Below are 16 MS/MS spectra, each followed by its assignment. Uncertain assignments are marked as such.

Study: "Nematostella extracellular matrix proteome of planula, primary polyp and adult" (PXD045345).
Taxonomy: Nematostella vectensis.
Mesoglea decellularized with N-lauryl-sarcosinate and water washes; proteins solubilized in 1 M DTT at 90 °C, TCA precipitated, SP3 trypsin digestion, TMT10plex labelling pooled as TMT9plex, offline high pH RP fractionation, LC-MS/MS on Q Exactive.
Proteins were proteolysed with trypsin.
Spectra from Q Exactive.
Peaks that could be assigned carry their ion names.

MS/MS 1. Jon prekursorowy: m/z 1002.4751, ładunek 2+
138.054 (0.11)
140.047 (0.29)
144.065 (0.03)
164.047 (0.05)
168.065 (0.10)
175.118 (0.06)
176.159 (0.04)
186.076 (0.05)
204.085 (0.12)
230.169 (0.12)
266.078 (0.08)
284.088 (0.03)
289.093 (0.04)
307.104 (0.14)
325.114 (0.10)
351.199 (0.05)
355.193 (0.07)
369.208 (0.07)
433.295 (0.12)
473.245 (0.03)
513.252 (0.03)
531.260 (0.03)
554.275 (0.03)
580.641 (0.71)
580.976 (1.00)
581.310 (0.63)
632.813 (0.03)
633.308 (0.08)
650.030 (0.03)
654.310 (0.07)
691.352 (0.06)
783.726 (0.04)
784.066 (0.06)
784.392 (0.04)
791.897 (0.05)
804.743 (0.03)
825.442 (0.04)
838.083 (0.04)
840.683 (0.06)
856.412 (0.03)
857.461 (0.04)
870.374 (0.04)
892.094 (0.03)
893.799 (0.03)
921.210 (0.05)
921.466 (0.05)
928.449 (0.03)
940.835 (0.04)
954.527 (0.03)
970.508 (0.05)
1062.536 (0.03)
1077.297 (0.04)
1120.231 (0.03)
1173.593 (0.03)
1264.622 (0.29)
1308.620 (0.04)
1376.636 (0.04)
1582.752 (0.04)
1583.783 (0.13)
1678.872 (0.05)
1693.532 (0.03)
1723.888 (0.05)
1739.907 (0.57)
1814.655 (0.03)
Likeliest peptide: unassigned
Measured neutral mass: 2002.936 Da

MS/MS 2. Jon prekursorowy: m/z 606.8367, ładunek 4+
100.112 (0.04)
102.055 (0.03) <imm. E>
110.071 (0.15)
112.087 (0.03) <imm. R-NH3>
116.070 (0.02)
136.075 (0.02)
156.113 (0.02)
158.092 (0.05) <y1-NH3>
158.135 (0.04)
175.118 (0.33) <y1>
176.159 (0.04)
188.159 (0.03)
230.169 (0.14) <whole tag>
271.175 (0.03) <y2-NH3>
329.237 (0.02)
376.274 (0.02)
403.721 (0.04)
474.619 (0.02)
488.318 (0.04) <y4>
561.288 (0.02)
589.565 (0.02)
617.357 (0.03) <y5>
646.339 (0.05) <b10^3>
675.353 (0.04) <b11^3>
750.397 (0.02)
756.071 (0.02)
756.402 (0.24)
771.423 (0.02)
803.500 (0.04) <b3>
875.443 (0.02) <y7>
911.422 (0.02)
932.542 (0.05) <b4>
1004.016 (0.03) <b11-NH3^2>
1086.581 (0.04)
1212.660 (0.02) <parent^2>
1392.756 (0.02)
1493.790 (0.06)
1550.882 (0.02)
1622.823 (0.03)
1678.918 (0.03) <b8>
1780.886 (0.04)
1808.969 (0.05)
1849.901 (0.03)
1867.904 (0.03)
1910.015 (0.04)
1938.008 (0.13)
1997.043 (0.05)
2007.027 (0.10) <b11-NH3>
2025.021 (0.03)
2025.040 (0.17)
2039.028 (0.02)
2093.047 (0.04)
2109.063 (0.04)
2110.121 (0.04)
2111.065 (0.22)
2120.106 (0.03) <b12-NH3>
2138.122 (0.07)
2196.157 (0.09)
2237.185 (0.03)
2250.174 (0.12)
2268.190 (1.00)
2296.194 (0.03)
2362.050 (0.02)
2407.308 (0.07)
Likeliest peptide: [+229.1629]-SK[+229.1629]EEMK[+229.1629]EEEESILR
Assignment confidence: 98%
Modifications: a TMT 6/10/11-plex tag on the N-terminus, a TMT 6/10/11-plex tag on K2 and a TMT 6/10/11-plex tag on K6
Error: -0.4 ppm
Share of listed intensity explained: 25%
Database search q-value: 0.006
Measured neutral mass: 2423.318 Da

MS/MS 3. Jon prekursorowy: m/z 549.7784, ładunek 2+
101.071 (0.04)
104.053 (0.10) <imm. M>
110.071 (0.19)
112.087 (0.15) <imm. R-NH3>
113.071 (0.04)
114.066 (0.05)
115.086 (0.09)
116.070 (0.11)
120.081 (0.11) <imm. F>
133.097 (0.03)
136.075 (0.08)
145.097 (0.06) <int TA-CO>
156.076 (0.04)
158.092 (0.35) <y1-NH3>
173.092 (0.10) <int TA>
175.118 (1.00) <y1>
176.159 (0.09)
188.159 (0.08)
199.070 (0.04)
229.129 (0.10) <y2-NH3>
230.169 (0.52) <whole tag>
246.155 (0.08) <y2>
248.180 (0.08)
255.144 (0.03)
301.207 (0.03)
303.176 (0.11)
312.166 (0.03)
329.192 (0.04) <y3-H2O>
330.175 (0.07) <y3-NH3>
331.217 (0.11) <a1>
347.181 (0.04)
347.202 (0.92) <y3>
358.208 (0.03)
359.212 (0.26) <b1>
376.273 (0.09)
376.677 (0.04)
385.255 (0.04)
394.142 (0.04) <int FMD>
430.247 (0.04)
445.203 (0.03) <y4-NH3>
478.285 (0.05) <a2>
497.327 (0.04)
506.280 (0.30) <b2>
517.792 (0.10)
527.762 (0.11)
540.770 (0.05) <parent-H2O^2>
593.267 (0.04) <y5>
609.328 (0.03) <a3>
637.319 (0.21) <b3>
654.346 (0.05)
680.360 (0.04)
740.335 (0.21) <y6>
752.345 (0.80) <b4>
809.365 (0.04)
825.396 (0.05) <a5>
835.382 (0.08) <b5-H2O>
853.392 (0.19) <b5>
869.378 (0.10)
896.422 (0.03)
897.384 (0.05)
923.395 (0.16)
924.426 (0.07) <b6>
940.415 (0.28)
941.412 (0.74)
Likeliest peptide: [+229.1629]-EFMDTAR
Assignment confidence: 90%
Modifications: a TMT 6/10/11-plex tag on the N-terminus
Error: +4.0 ppm
Share of listed intensity explained: 66%
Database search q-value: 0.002
Measured neutral mass: 1097.542 Da

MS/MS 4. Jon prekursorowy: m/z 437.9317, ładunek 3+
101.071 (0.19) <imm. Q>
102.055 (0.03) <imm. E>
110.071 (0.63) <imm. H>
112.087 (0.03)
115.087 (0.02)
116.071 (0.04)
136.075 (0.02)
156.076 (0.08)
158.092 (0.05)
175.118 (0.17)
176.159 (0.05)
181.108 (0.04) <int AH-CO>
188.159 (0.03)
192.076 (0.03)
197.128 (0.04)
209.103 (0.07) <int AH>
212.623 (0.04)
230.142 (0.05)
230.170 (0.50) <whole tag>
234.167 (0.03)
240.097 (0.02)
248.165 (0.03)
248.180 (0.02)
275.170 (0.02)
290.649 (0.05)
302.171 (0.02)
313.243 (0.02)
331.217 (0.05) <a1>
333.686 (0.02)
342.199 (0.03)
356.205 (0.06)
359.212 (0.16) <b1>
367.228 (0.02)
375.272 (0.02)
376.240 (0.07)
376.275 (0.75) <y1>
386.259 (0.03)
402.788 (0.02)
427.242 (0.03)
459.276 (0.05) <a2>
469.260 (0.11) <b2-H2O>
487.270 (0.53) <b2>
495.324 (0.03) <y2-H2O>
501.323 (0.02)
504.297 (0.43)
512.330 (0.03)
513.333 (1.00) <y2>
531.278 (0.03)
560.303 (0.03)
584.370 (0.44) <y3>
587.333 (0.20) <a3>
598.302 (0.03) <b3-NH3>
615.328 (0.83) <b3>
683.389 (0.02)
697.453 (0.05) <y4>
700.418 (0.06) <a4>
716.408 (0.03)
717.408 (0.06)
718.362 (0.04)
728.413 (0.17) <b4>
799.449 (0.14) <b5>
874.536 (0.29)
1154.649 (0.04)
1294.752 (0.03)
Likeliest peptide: [+229.1629]-EQQIAHK[+229.1629]
Assignment confidence: 95%
Modifications: a TMT 6/10/11-plex tag on the N-terminus and a TMT 6/10/11-plex tag on K7
Error: +1.6 ppm
Share of listed intensity explained: 73%
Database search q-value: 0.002
Measured neutral mass: 1310.773 Da

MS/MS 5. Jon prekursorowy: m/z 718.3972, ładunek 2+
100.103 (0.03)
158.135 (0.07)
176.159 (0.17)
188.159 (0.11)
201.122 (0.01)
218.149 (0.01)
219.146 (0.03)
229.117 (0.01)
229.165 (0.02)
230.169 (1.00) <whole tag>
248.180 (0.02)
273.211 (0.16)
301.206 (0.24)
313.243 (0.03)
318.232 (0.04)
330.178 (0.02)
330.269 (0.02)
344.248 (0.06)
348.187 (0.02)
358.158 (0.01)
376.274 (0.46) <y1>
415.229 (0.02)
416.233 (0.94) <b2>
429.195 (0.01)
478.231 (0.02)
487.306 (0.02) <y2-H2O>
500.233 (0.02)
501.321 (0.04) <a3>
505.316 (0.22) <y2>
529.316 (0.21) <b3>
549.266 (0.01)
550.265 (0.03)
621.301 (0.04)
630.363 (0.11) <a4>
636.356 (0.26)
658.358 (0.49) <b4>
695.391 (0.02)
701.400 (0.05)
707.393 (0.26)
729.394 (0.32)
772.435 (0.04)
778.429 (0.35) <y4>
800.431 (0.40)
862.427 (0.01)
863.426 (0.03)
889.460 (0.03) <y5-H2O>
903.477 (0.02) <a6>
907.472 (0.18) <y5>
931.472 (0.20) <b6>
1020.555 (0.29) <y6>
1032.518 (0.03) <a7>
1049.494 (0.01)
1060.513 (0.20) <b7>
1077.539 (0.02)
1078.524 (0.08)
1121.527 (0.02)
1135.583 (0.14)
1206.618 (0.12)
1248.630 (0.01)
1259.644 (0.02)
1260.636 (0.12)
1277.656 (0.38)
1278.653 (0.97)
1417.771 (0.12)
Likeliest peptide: [+229.1629]-EGIEC[+57.0215]LEK[+229.1629]
Assignment confidence: 65%
Other candidates: none of these [35%]
Measured neutral mass: 1434.780 Da

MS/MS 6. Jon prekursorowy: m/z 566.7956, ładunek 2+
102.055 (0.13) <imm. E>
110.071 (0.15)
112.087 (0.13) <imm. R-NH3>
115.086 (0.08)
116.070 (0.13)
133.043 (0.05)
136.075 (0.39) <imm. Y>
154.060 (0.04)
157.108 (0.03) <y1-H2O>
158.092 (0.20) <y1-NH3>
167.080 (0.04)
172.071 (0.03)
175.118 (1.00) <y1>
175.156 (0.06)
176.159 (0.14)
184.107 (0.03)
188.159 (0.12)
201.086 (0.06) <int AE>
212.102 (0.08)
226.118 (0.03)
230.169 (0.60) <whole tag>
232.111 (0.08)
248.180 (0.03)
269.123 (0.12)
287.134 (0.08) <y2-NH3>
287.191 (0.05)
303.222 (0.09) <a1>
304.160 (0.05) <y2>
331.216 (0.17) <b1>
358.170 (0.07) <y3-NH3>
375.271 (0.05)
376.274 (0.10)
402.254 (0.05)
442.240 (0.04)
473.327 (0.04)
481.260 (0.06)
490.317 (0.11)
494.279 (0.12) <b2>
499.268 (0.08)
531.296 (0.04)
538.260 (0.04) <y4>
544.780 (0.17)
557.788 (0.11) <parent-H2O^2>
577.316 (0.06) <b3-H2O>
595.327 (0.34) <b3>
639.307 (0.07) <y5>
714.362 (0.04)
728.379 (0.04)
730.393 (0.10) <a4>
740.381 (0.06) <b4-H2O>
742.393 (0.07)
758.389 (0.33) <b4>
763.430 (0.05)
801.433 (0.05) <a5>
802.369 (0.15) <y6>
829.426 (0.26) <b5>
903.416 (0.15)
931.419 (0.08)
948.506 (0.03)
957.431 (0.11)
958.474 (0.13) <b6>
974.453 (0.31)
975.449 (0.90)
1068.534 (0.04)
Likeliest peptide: [+229.1629]-TYTYAER
Assignment confidence: 85%
Other candidates: none of these [15%]
Modifications: a TMT 6/10/11-plex tag on the N-terminus
Error: +0.3 ppm
Share of listed intensity explained: 56%
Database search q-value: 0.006
Measured neutral mass: 1131.577 Da

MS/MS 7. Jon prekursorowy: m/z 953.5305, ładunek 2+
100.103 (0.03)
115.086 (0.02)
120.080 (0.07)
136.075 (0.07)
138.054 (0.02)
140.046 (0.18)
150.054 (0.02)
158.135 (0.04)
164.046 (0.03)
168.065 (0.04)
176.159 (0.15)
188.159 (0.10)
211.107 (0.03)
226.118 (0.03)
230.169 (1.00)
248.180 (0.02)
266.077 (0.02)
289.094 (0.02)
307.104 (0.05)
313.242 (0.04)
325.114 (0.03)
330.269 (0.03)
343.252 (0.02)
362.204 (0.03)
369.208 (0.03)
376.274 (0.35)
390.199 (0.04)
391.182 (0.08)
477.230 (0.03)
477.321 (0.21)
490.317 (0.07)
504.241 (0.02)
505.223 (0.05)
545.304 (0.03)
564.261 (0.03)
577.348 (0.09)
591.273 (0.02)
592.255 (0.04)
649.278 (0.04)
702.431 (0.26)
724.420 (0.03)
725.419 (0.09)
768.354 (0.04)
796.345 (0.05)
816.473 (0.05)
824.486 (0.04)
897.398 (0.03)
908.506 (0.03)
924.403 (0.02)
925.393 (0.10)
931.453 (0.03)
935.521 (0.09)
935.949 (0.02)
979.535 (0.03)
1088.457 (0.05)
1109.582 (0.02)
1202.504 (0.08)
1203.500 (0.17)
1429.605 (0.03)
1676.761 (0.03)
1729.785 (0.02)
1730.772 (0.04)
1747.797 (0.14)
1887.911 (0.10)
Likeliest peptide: none found
Measured neutral mass: 1905.046 Da

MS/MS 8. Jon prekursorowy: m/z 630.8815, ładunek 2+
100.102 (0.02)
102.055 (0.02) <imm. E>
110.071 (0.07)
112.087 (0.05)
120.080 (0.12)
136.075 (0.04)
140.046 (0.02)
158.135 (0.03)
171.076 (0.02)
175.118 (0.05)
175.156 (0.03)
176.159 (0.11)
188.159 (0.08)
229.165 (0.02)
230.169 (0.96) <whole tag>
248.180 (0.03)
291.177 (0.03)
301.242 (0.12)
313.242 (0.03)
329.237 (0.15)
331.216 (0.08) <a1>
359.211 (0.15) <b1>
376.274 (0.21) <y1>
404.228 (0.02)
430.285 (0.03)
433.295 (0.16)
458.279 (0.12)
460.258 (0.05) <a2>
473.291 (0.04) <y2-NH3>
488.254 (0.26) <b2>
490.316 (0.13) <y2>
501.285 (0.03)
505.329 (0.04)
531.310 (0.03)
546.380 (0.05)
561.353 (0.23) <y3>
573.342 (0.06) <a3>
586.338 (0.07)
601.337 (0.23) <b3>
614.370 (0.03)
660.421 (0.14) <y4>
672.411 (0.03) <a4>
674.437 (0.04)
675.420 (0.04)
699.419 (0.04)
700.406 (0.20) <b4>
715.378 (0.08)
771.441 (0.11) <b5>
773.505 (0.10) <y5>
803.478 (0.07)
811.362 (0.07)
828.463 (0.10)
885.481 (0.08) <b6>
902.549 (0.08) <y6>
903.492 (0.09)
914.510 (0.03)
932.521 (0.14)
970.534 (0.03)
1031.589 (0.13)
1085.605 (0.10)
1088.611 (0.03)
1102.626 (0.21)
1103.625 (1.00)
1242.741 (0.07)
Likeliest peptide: [+229.1629]-EELVANK[+229.1629]
Assignment confidence: 95%
Modifications: a TMT 6/10/11-plex tag on the N-terminus and a TMT 6/10/11-plex tag on K7
Error: -0.5 ppm
Share of listed intensity explained: 45%
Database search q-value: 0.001
Measured neutral mass: 1259.748 Da

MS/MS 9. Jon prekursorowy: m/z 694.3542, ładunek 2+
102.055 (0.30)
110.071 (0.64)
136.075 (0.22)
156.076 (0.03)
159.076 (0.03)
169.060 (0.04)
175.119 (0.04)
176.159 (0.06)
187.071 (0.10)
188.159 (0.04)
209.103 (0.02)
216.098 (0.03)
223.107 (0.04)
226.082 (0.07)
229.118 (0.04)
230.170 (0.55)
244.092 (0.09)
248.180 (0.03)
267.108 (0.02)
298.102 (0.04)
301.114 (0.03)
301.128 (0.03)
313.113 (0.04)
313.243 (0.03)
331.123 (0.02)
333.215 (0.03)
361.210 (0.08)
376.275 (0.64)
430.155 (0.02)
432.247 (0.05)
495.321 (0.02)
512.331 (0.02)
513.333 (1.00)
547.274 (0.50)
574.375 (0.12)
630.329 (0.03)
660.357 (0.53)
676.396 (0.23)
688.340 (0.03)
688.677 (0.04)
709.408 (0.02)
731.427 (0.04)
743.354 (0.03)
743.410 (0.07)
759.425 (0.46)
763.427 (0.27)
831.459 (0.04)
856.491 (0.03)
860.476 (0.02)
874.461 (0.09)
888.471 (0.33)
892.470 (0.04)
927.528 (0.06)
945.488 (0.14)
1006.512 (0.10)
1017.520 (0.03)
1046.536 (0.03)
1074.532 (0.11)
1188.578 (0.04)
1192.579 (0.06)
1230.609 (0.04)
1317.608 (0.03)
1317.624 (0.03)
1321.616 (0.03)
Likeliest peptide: no reliable match
Measured neutral mass: 1386.694 Da

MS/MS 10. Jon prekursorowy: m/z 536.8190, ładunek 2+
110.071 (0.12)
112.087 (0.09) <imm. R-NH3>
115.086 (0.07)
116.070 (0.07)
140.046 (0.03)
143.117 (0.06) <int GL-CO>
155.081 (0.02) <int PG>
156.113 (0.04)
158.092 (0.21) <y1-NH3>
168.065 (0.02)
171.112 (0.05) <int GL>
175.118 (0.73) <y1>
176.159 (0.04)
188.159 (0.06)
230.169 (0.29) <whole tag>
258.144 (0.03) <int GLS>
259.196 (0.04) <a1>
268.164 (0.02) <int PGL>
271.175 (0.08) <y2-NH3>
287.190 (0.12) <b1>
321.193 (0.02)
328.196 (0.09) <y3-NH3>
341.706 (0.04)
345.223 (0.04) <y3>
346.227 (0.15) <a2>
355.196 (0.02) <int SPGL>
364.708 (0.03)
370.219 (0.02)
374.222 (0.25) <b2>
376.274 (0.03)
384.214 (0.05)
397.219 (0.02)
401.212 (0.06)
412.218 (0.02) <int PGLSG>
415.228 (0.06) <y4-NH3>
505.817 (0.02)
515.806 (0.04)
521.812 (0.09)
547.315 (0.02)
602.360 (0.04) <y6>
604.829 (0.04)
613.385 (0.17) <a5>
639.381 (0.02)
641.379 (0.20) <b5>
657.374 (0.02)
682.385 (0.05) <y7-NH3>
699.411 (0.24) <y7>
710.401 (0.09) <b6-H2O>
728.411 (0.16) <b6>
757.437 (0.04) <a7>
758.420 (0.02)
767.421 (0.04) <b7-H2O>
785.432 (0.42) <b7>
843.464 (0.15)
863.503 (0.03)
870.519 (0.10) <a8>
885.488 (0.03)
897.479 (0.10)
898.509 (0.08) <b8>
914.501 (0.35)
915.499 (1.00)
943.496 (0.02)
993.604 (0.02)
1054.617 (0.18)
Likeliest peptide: [+229.1629]-GSPGLSGLR
Assignment confidence: 90%
Modifications: a TMT 6/10/11-plex tag on the N-terminus
Error: -0.5 ppm
Share of listed intensity explained: 58%
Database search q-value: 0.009
Measured neutral mass: 1071.623 Da

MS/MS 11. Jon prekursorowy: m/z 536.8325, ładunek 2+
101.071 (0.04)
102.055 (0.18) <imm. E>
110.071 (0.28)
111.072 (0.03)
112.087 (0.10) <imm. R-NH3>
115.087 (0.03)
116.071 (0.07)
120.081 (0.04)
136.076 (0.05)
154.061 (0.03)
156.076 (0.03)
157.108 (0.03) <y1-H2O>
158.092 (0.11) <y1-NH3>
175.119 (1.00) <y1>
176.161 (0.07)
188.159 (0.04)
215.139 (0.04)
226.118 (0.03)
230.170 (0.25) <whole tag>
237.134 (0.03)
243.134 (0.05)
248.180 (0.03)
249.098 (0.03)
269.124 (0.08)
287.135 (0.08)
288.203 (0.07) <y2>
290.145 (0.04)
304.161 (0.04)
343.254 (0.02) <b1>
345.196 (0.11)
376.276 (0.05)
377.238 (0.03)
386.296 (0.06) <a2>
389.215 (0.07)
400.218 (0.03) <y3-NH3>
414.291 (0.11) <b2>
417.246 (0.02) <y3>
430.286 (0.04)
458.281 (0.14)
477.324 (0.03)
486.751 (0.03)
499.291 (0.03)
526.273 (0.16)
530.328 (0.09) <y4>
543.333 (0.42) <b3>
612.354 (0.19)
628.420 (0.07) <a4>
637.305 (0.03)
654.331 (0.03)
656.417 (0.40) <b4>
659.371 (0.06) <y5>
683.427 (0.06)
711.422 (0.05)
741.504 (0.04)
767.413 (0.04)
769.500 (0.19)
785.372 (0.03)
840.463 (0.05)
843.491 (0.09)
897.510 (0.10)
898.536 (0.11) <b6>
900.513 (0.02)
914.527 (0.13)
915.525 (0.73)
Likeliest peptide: [+229.1629]-IAELELR
Assignment confidence: 80%
Other candidates: none of these [20%]
Measured neutral mass: 1071.650 Da

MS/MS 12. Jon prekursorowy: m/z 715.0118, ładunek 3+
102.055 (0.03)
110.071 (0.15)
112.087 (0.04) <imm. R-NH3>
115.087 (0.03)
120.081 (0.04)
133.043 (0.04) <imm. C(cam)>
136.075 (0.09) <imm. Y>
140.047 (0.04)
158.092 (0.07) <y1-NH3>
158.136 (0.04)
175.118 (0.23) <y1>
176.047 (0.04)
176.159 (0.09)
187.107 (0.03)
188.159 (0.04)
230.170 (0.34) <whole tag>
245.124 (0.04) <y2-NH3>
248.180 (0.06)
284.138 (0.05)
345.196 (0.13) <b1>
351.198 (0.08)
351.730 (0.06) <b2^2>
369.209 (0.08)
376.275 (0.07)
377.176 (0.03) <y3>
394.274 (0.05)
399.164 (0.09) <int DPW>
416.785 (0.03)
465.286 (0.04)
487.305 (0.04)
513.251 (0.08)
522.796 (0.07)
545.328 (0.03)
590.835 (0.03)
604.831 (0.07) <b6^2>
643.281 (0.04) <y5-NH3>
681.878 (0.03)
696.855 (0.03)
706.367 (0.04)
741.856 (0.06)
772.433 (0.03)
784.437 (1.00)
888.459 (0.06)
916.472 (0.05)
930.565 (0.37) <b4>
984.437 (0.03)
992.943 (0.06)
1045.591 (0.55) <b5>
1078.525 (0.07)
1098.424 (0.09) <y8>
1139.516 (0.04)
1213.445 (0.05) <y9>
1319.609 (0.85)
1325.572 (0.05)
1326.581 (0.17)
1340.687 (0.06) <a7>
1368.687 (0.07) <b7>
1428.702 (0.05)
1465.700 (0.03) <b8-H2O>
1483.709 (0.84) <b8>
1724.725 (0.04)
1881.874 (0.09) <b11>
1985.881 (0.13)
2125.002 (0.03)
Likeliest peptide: [+229.1629]-DK[+229.1629]LDDYC[+57.0215]DPWDSR
Assignment confidence: 99%
Modifications: a TMT 6/10/11-plex tag on the N-terminus, a TMT 6/10/11-plex tag on K2 and carbamidomethylation on C7
Error: +2.0 ppm
Share of listed intensity explained: 46%
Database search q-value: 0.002
Measured neutral mass: 2142.014 Da

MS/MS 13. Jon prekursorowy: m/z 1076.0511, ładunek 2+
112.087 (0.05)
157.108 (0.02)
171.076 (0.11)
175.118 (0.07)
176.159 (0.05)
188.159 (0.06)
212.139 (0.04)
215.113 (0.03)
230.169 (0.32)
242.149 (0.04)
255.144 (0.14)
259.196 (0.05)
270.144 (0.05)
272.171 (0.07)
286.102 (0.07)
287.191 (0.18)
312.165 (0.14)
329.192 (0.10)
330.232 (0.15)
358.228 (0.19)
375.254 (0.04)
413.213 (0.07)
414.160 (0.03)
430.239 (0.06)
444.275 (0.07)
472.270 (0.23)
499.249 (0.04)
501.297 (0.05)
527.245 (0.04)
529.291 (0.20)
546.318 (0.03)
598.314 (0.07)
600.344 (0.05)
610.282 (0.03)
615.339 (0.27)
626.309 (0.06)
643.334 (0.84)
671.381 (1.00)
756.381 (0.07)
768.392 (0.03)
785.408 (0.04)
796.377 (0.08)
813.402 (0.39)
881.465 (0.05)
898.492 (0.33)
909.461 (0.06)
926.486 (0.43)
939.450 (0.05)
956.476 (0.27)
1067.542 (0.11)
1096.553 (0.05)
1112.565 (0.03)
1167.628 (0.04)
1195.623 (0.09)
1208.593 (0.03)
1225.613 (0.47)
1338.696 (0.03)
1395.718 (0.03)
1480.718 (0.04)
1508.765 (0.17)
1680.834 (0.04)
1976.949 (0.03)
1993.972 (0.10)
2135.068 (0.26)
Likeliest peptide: none found
Measured neutral mass: 2150.088 Da

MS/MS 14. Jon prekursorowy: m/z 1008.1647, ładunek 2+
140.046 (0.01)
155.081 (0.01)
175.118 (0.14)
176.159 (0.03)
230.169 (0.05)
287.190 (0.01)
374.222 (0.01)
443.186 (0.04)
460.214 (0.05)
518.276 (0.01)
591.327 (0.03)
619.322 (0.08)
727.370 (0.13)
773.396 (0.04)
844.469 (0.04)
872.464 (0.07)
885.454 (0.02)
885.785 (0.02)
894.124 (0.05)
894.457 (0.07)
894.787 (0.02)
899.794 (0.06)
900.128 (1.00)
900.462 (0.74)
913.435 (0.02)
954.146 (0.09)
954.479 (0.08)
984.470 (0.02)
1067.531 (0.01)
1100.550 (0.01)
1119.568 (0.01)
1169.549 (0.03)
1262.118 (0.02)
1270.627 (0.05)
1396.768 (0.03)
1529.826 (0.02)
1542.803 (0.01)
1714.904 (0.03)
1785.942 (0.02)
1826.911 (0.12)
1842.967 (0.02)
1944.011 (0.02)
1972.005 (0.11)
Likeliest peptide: unknown
Measured neutral mass: 2014.315 Da

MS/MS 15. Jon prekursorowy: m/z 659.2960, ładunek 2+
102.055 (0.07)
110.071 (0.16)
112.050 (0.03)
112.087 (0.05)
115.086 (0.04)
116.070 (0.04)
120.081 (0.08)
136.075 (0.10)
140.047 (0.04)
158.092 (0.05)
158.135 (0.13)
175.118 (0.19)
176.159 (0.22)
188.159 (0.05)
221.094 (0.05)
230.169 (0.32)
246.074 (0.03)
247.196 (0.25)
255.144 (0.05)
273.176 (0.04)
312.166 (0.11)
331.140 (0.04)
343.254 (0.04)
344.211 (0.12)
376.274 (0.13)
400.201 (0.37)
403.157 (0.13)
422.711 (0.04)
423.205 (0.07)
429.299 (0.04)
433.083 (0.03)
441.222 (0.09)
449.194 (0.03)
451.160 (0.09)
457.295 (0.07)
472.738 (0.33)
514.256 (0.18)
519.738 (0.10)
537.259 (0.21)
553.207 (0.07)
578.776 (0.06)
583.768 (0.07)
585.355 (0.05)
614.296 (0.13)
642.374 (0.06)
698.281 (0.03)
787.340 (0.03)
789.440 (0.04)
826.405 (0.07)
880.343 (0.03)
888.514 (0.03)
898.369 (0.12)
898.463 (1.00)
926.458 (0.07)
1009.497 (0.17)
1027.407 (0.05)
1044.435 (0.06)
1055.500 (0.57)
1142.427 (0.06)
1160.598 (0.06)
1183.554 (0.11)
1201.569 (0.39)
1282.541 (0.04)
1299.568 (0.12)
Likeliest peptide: no reliable match
Measured neutral mass: 1316.577 Da

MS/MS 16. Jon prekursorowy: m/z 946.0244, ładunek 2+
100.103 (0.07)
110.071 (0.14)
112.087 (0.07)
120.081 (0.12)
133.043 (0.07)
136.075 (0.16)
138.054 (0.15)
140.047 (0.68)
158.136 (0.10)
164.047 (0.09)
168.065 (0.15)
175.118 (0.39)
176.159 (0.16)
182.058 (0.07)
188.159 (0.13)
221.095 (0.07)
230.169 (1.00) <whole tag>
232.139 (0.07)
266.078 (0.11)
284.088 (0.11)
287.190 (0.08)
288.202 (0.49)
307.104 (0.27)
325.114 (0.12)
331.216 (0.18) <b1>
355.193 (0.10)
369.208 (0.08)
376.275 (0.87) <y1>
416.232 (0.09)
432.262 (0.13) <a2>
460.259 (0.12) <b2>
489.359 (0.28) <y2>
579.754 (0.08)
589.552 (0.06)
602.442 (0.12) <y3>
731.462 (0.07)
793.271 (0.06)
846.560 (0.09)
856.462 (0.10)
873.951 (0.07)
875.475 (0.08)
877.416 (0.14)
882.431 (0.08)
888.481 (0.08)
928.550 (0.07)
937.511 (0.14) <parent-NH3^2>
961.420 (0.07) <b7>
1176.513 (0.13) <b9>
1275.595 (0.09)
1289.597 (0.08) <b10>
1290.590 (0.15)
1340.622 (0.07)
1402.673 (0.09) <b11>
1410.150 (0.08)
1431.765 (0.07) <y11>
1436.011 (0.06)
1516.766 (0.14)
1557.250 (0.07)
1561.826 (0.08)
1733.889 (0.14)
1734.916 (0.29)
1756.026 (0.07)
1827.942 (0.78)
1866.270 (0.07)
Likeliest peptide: [+229.1629]-TEGGEEENTILIK[+229.1629]
Assignment confidence: 90%
Modifications: a TMT 6/10/11-plex tag on the N-terminus and a TMT 6/10/11-plex tag on K13
Error: -0.5 ppm
Share of listed intensity explained: 31%
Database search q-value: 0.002
Measured neutral mass: 1890.034 Da